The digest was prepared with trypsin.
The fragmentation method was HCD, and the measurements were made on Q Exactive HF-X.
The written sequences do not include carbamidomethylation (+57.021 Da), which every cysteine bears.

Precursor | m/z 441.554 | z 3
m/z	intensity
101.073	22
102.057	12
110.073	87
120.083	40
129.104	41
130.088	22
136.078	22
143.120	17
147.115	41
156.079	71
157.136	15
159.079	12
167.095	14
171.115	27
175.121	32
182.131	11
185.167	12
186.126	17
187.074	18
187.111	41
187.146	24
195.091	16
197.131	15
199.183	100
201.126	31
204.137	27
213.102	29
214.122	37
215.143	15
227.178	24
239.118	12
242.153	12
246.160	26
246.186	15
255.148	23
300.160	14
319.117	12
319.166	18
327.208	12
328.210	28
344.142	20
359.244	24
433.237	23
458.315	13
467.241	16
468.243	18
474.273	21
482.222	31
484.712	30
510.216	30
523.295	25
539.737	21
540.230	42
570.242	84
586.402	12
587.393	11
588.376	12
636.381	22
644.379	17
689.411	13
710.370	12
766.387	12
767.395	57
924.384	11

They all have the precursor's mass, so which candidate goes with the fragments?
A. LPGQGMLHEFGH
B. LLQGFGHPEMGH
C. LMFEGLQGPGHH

B = LLQGFGHPEMGH. Tally of matched b and y ions: 2 for A, 6 for B and 1 for C.

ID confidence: high, 99%
Assignments: {"imm. Q": 101.073, "imm. E": 102.057, "imm. H": 110.073, "imm. F": 120.083, "y1": 156.079, "y2-H2O": 195.091, "a2": 199.183, "y2": 213.102, "b2": 227.178, "y3": 344.142, "y9^2": 484.712, "y10-H2O^2": 539.737, "y10-NH3^2": 540.230, "y5": 570.242}